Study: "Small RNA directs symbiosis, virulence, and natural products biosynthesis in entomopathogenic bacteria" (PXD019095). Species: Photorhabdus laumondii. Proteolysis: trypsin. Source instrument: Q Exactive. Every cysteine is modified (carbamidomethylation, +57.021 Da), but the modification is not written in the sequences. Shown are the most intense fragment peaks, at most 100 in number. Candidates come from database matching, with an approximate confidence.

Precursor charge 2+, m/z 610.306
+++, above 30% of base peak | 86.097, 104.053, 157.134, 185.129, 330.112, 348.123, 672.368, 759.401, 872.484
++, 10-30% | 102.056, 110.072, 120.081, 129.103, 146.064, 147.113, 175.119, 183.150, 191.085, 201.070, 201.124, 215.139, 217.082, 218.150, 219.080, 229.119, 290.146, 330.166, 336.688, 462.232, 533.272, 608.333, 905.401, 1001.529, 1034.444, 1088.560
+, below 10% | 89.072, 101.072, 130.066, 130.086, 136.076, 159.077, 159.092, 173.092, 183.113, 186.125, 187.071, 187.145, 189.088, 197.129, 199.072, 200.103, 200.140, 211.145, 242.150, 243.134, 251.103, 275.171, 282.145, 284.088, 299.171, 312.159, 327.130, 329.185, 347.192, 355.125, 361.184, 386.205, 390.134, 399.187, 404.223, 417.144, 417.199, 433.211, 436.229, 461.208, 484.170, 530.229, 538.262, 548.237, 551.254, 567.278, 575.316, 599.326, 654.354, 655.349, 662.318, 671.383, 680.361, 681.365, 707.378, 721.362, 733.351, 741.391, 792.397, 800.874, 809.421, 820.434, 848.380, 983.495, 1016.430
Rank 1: ELAM(+15.99)QVADQAK (near certain, 99%)
Calculated mass: 1218.5914 Da; Explained intensity: 21%; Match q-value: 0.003; Protein match: ATP-dependent RNA helicase SrmB (srmB, A0A6L9JNU2); Location: 87-97; Taxon: Photorhabdus laumondii
Peak identities: 86.097 [L/I immonium]; 101.072 [Q immonium]; 102.056 [a1+]; 104.053 [M immonium]; 129.103 [y1-H2O+]; 130.086 [y1-NH3+]; 147.113 [y1+]; 200.140 [y2-H2O+]; 201.124 [y2-NH3+]; 215.139 [a2+]; 218.150 [y2+]; 243.134 [b2+]; 299.171 [int(QVA)]; 329.185 [y3-NH3+]; 433.211 [a4+]; 461.208 [b4+]; 741.391 [y7-H2O+]